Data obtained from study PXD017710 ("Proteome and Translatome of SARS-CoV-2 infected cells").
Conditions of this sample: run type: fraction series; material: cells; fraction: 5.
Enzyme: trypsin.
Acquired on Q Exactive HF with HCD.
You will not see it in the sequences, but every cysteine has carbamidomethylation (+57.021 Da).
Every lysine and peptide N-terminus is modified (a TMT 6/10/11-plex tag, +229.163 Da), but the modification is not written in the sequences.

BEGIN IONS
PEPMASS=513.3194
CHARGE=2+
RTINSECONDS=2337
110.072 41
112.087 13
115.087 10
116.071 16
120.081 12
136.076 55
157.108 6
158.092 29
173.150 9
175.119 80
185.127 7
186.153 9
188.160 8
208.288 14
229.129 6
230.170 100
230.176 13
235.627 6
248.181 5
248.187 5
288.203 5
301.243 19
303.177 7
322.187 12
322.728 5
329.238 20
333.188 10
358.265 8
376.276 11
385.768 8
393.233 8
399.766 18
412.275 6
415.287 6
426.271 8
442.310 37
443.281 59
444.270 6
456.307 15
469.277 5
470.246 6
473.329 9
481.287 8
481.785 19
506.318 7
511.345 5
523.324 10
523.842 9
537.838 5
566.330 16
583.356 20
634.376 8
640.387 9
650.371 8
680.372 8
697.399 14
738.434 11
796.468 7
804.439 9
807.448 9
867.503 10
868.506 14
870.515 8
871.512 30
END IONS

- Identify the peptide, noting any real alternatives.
  VNPPTLR
Posterior probability: 0.90

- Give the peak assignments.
  230.170	tag ion
175.119	y(1)+
443.281	b(2)+
158.092	y(1)-NH3+
583.356	y(5)+
329.238	b(1)+
301.243	a(1)+
566.330	y(5)-NH3+
697.399	y(6)+
112.087	imm(R-NH3)
738.434	b(5)+
680.372	y(6)-NH3+
415.287	a(2)+
157.108	y(1)-H2O+
469.277	y(4)-NH3+
288.203	y(2)+

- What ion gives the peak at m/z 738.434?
  Peak m/z 738.434 -> b(5)+: the first 5 residues (VNPPT), charge 1+.

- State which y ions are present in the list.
  y1, y2, y5 and y6.

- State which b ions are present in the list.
  b1, b2 and b5.